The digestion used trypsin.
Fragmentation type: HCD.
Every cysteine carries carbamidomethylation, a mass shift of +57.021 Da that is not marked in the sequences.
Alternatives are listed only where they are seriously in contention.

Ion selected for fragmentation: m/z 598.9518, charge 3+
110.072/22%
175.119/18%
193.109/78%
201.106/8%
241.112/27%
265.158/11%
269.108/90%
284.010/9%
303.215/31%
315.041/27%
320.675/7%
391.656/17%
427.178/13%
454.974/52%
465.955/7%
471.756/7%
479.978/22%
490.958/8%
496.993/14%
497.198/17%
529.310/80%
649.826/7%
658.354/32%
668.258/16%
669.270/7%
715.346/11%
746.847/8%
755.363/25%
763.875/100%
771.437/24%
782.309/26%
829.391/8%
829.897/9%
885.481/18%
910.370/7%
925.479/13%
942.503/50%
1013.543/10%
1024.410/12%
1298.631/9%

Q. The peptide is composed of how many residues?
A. 16 residues in total.

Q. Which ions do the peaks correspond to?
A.
- H immonium, 110.072
- y1, 175.119
- a2, 241.112
- y4^2+, 265.158
- b2, 269.108
- y2, 303.215
- y5-H2O^2+, 320.675
- b7^2+, 391.656
- b8^2+, 427.178
- y8^2+, 471.756
- b4, 497.198
- y4, 529.310
- y12^2+, 649.826
- y5, 658.354
- b6, 668.258
- y13^2+, 715.346
- y14-NH3^2+, 755.363
- y14^2+, 763.875
- y6, 771.437
- b7, 782.309
- y15^2+, 829.391
- y15^2+ M+1, 829.897
- y7, 885.481
- b9, 910.370
- y8-NH3, 925.479
- y8, 942.503
- y9, 1013.543
- b10, 1024.410

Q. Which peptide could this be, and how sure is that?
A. HMPMGNNAGNLEPEKR
Confidence: secure

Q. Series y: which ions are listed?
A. y1, y2, y4, y5, y6, y7, y8, y9, y12, y13, y14 and y15.

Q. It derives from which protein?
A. Putative uncharacterized protein RPP38-DT (RPP38-DT, Q8N326), residues 24 to 39.

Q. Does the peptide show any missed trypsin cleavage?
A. Missed sites: 1, after K15.